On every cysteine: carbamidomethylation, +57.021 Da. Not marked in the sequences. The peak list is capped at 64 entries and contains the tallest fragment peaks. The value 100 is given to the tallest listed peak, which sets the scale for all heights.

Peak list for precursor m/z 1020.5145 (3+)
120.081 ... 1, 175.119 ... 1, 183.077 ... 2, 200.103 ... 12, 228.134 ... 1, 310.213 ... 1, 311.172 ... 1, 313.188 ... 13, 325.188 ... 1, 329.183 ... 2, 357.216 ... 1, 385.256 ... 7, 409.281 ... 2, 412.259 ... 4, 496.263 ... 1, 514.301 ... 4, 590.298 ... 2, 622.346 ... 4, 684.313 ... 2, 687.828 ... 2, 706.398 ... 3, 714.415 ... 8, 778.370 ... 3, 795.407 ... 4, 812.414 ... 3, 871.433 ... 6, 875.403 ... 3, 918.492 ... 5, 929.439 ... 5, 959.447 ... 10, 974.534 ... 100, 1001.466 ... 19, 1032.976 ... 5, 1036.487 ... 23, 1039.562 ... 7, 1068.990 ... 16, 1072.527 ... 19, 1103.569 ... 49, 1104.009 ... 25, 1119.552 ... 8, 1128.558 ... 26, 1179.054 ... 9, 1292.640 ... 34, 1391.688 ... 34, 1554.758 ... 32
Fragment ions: 175.119 -> y1 +R | 385.256 -> y3 +PI | 514.301 -> y4 +E | 714.415 -> y6 +TV | 974.534 -> y8 +PY | 1103.569 -> y9 +E | 1391.688 -> y11 +CK | 1554.758 -> y12 +Y | 959.447 -> y15++ +FSE | 1032.976 -> y16++ +M(+15.99) | 1104.009 -> y18++ +AA | 200.103 -> b2 +AQ | 313.188 -> b3 +I | 412.259 -> b4 +V | 183.077 -> b2-NH3 | 622.346 -> b6-NH3 | 228.134 -> internal LN | 311.172 -> internal LNT-H2O | 329.183 -> internal LNT | 357.216 -> internal TLAA | 120.081 -> immonium F
Candidate peptides:
1. AQIVLNTLAAM(+15.99)FSEYCKEPYTVEPIR 0.99
Mods: oxidation on M11
Molecular formula: C137H215N33O42S2
Monoisotopic mass: 3058.5144 Da
Mass error: +2.4 ppm
Intensity explained: 61%
Backbone bonds with an ion: 14 of 25
From protein: phenylalanine--tRNA ligase (TGRH88_048350, A0A7J6JV48)
Protein positions: 251-276
Observed mass: 3058.522 Da

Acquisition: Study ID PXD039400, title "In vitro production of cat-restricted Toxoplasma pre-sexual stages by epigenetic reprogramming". Species in the dataset: Homo sapiens and Toxoplasma gondii RH. Sample details: strain: RH AP2XII-1 mAID / AP2XI-2 mAID; material: infected human foreskin fibroblast cells; genotype: AP2XII-1 and AP2XI-2 conditional double knockdown (auxin-inducible degron); treatment: indole-3-acetic acid (AP2 depletion); time: 48 h; medium: DMEM with 10% fetal bovine serum. The proteins had been digested by trypsin. The measurements were made on Q Exactive HF.